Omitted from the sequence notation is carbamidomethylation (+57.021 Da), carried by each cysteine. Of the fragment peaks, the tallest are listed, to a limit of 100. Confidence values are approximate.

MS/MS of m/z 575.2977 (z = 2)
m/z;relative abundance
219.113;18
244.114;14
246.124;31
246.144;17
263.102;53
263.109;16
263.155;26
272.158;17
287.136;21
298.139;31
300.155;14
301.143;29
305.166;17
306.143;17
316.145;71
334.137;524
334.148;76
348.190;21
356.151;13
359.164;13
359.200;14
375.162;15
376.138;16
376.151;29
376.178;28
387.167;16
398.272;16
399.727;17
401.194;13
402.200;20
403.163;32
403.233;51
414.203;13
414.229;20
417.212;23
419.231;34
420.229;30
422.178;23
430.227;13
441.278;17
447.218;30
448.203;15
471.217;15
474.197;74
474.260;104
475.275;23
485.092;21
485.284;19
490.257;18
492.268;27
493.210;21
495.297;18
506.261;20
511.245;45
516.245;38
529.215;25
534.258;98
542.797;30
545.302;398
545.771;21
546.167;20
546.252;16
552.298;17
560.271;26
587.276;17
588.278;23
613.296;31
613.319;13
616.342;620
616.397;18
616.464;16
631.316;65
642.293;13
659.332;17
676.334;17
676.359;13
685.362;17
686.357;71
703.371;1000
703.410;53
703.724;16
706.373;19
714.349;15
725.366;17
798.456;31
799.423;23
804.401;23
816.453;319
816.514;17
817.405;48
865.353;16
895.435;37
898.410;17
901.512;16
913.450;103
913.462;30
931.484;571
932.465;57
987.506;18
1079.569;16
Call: AFDLSAAAVER (0.99)
Elemental formula: C50H80N14O17
Calculated mass: 1148.5826 Da
Backbone bonds with an ion: 7 of 10
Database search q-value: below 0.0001
Protein's organism: Caulobacter vibrioides
Measured neutral mass: 1148.581 Da
What each peak is: y3+ = 403.233, y4+ = 474.260, y5+ = 545.302, y6+ = 616.342, y7+ = 703.371, y8+ = 816.453, y9+ = 931.484, b2+ = 219.113, b3+ = 334.137, b4+ = 447.218, b5+ = 534.258, b7+ = 676.334, y2-NH3+ = 287.136, y7-H2O+ = 685.362, y7-NH3+ = 686.357, y8-H2O+ = 798.456, y8-NH3+ = 799.423, y8-H2O++ = 399.727, y9-H2O+ = 913.462, b5-H2O+ = 516.245, b6-H2O+ = 587.276, a3+ = 306.143, a4+ = 419.231, a5+ = 506.261, internal FD = 263.102, internal LSA = 272.158, internal AVE = 300.155

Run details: The sample was obtained from Caulobacter vibrioides NA1000. Experimental condition: strain: NA1000; medium: PYE. Proteins were digested with trypsin. The measurements were made on timsTOF Pro.